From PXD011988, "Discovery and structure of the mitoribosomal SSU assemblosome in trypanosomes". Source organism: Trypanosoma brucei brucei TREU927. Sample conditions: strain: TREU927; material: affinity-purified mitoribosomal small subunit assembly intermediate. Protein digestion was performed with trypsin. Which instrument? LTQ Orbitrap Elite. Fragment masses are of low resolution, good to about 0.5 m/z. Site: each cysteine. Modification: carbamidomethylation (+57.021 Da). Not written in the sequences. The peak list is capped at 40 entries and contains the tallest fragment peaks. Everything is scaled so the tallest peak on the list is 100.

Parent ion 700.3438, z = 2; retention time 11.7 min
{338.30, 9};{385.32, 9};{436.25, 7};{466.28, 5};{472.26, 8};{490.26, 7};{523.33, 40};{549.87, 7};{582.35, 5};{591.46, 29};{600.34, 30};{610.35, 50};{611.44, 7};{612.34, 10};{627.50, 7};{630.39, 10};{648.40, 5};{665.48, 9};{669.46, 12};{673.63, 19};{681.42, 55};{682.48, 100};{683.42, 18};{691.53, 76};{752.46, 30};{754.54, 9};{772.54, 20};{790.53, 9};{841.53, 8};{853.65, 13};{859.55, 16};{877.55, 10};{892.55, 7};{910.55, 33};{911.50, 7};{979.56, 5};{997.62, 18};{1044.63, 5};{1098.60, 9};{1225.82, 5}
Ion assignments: 338.30 (y2), 466.28 (y3), 523.33 (y4), 610.35 (y5), 681.42 (y6), 752.46 (y7), 853.65 (y8), 910.55 (y9), 997.62 (y10), 1098.60 (y11), 549.87 (y11 2+), 600.34 (y12 2+), 490.26 (b5), 648.40 (b7), 790.53 (b9), 877.55 (b10), 1225.82 (b13), 892.55 (y9-H2O), 979.56 (y10-H2O), 591.46 (y12-H2O 2+), 385.32 (b4-H2O), 472.26 (b5-H2O), 630.39 (b7-H2O), 772.54 (b9-H2O), 859.55 (b10-H2O), 1044.63 (b12-H2O), 691.53 (parent-H2O 2+), 611.44 (y5 M+1), 911.50 (y9 M+1)
Peptide call: SLTTSGTAASGQYR (near certain, 99%)
PTMs: none | Molecular formula: C57H94N18O23 | Mass error: -0.6 ppm | Backbone bonds with an ion: 12 of 13 | Source protein: Uncharacterized protein (Tb08.30K1.710, Q57TT3) | Protein's organism: Trypanosoma brucei | Observed mass: 1398.673 Da